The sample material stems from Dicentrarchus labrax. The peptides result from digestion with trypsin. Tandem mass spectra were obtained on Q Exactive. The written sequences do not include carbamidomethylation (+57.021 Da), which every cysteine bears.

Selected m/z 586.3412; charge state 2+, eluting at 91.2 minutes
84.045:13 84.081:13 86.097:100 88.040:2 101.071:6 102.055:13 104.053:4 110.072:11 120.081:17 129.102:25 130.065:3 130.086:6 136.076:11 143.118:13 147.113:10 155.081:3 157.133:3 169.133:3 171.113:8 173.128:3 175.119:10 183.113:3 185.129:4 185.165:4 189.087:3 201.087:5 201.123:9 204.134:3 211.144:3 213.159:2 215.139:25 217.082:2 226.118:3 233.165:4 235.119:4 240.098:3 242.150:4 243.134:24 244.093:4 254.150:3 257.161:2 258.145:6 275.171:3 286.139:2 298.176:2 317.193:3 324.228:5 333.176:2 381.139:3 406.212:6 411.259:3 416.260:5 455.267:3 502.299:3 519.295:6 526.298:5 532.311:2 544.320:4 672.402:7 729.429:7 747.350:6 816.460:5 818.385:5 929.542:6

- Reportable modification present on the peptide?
  No.

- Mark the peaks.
  y1 +K	147.113
y2 +Q	275.171
y3 +M	406.212
y4 +L	519.295
y6 +PI	729.429
y7 +S	816.460
y8 +I	929.542
b2 +IE	243.134
y1-H2O	129.102
y1-NH3	130.086
y2-H2O	257.161
y2-NH3	258.145
a2	215.139
int. IS-CO	173.128
int. IS-H2O	183.113
int. IS	201.123
int. PI	211.144
int. ISP	298.176
int. PIL	324.228
int. ISPI	411.259
int. PILM	455.267
Imm-E-H2O	84.045
Imm-K-NH3	84.081
Imm-L/I	86.097
Imm-Q	101.071
Imm-E	102.055
Imm-M	104.053

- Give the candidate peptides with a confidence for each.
  IEISPILMQK
Est. probability: 0.99

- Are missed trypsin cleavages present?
  No.

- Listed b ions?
  b2.

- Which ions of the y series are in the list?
  y1, y2, y3, y4, y6, y7 and y8.